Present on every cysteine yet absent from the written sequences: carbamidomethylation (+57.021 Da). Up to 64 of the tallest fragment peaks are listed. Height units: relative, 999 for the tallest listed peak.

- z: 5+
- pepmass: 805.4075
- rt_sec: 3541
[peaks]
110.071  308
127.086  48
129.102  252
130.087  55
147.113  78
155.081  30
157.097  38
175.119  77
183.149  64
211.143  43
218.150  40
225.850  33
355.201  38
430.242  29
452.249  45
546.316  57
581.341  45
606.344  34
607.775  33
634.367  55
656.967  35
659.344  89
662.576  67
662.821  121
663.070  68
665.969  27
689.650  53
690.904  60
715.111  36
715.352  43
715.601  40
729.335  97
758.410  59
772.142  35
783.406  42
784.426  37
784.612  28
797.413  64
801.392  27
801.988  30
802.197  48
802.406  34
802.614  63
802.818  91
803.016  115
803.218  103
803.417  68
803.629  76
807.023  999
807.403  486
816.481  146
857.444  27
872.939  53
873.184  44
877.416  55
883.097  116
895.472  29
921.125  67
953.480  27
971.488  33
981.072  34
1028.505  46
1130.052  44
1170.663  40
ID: none found
Precursor neutral mass: 4022.001 Da

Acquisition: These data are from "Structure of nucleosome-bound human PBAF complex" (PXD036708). Species sampled: Homo sapiens. Sample details: strain: Expi293F; material: purified recombinant PBAF complex bound to acetylated nucleosome; treatment: DSS cross-linking with ADP-BeF3. Protease used: trypsin. These are HCD spectra acquired on Q Exactive.